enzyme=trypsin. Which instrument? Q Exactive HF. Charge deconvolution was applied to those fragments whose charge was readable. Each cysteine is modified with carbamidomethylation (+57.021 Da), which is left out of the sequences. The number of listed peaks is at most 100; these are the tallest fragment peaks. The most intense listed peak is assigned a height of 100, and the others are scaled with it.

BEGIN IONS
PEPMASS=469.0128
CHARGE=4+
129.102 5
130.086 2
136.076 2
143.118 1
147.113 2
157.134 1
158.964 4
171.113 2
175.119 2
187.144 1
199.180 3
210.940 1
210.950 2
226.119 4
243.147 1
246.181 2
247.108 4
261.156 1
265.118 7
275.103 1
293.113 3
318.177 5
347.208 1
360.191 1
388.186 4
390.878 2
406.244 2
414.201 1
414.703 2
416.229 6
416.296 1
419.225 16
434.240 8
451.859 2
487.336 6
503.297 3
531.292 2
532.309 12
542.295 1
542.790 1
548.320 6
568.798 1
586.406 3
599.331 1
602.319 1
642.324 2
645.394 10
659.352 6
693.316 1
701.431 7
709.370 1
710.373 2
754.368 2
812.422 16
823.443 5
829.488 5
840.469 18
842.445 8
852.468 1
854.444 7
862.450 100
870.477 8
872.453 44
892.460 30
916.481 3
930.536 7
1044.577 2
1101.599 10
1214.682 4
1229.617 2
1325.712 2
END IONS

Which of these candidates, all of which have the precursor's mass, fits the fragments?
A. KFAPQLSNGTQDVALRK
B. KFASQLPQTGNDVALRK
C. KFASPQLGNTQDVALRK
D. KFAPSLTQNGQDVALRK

C - KFASPQLGNTQDVALRK. b and y ions that find a matching peak: 9 for A, 8 for B, 14 for C and 8 for D.

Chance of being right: 99%
Fragment matches: 129.102 y1-H2O, 130.086 y1-NH3, 147.113 y1, 347.208 b3, 406.244 y7-H2O++, 414.201 internal-QDVA, 416.229 b4-H2O, 416.296 y3, 434.240 b4, 487.336 y4, 503.297 a5, 531.292 b5, 542.295 y10-H2O++, 542.790 y10-NH3++, 586.406 y5, 599.331 y11-NH3++, 642.324 b6-NH3, 659.352 b6, 701.431 y6, 812.422 b8-NH3, 829.488 y7, 930.536 y8, 1044.577 y9, 1101.599 y10, 1214.682 y11, 1325.712 y12-NH3